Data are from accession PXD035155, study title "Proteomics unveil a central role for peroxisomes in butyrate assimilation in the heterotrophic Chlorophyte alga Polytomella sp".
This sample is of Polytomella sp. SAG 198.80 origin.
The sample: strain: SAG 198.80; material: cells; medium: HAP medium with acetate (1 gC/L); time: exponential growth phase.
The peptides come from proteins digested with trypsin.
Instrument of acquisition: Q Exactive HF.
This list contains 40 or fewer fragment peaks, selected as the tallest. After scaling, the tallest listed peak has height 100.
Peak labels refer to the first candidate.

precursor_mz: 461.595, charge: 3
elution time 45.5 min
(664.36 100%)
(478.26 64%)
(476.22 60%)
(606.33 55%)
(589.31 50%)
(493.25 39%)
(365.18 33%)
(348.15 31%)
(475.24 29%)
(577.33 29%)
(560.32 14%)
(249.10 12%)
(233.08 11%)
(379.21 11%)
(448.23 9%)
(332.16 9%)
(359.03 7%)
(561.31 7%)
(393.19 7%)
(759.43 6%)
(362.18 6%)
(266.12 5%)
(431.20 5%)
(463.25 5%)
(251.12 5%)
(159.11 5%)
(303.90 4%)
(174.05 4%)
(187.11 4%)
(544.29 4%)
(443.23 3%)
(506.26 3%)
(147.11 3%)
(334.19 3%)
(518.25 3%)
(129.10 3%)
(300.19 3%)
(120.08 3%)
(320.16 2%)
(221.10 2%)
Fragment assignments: {"y1": 147.11, "y2": 365.18, "y3": 478.26, "y4": 577.33, "y5": 664.36, "b2": 266.12, "b3": 379.21, "b4": 493.25, "b5": 606.33, "y1-H2O": 129.10, "y2-NH3": 348.15, "b2-NH3": 249.10, "b3-NH3": 362.18, "b4-H2O": 475.24, "b4-NH3": 476.22, "b5-NH3": 589.31, "SV-CO internal": 159.11, "SV internal": 187.11, "LSV internal": 300.19, "IW(diox) internal": 332.16}
Sequences that fit:
1. QHLNLLSVIW(diox)K: 90%
Formula: C64H103N17O17; Calculated mass: 1381.7718 Da; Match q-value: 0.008; Residues the ladder does not order: Q1-H2